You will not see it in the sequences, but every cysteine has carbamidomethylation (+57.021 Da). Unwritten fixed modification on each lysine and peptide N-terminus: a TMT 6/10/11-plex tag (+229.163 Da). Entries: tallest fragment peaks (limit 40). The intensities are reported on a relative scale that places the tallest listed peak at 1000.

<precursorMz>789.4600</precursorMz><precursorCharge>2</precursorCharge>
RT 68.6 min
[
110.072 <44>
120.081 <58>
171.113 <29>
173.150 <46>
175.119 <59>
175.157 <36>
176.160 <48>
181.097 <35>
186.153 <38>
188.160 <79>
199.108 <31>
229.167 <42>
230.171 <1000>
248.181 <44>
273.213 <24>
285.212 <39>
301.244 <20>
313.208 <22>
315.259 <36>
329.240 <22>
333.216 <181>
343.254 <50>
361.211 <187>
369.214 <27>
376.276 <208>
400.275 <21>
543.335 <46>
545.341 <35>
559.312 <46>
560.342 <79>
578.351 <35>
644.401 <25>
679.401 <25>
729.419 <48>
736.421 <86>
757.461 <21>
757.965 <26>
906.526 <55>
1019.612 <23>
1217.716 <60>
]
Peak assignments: 376.276 -> y1 | 578.351 -> y2 | 679.401 -> y3 | 736.421 -> y4 | 906.526 -> y6 | 1019.612 -> y7 | 1217.716 -> y9 | 361.211 -> b1 | 559.312 -> b3 | 729.419 -> b5 | 560.342 -> y2-H2O | 333.216 -> a1 | 369.214 -> internal-PTLG | 230.171 -> tag ion
Peptide call: MPTLGLGTW[+15.9949]K
Chance of being right: 90%
Alternative assignments: none
Formula: C67[13C]8H122N14[15N]2O18S; Calculated monoisotopic mass: 1576.9053 Da; Precursor error: +0.1 ppm; From protein: Aldo-keto reductase family 1 member B1 (Akr1b1, P45376); Position in protein: 13-22; Taxon: Mus musculus; Measured neutral mass: 1576.905 Da

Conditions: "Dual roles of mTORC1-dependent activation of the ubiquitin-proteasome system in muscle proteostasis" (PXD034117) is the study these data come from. Source organism: Mus musculus. The sample: material: skeletal muscle. Proteins were cut into peptides with trypsin. Measurements were performed with Q Exactive HF as the instrument.